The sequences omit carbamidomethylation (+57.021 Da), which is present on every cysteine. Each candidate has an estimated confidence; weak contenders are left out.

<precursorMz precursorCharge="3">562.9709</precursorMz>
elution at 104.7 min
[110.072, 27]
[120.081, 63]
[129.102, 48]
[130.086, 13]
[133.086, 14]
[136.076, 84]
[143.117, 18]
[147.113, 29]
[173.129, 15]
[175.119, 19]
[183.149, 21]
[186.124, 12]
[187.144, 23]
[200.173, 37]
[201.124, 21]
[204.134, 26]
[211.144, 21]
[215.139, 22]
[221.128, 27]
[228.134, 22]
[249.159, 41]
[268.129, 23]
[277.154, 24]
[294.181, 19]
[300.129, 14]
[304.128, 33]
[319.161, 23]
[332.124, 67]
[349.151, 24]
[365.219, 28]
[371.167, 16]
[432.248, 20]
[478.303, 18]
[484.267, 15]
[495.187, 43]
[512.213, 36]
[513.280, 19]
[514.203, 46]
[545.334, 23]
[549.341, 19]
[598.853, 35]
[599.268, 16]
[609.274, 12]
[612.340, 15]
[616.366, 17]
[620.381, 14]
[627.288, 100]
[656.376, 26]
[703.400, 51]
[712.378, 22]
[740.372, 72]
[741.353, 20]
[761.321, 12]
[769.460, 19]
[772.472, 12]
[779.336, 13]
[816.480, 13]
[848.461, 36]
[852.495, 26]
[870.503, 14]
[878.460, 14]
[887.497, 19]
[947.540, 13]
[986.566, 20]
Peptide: HGGFDLLVNNAAIAFK 0.99
Modified residues: none | Formula: C78H119N21O21 | Calculated mass: 1685.8889 Da | Mass error: +1.1 ppm | Explained intensity: 37% | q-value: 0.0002 | Protein match: carbonyl reductase (NADPH) (GEV33_006520, A0A8J6HKG1) | Taxon: Tenebrio molitor | Measured neutral mass: 1685.891 Da | Residues whose order the peaks leave open: H1-D5
Interpreted peaks:
627.288  b6
740.372  b7
120.081  imm(F)
129.102  y1-H2O
514.203  b5
848.461  y8
147.113  y1
365.219  y3
110.072  imm(H)
277.154  y2-NH3
712.378  a7
294.181  y2
549.341  y5
478.303  y4
371.167  int. NNAA
300.129  int. NNA
620.381  y6
130.086  y1-NH3
947.540  y9
609.274  b6-H2O

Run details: Species: Tenebrio molitor. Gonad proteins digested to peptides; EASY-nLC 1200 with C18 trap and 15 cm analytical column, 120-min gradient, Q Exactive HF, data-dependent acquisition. The peptides come from proteins digested with trypsin. Fragmentation by HCD; spectra measured on Q Exactive HF.